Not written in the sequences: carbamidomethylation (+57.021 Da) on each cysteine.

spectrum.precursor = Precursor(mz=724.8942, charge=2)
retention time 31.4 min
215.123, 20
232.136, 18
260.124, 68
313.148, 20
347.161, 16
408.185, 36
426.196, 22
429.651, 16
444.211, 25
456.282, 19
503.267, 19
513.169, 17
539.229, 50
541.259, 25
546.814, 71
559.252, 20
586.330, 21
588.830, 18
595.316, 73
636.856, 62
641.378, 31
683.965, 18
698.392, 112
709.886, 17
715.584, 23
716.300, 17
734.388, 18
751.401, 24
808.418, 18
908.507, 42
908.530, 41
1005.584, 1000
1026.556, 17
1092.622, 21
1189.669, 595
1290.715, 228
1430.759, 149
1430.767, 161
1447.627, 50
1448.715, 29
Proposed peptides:
1. SATPSPPIGPALGQR, 99%
Mods: none
Error: -3.1 ppm
Share of listed intensity explained: 73%
Backbone bonds with an ion: 7 of 14
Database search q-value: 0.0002
Protein's organism: Caulobacter vibrioides
Neutral mass: 1447.774 Da
Residues the ladder does not order: S1-A2, P7-I8, P10-R15
Identified fragments: 260.124 b3; 426.196 b5-H2O; 444.211 b5; 541.259 b6; 546.814 y11++; 586.330 y12-H2O++; 636.856 y13-H2O++; 641.378 y6; 698.392 y7; 751.401 b8; 808.418 b9; 908.530 y9; 1005.584 y10; 1092.622 y11; 1189.669 y12; 1290.715 y13

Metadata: Sample from Caulobacter vibrioides NA1000. Sample conditions: strain: NA1000; medium: PYE. The sample was digested using trypsin. Analysis was carried out on timsTOF Pro.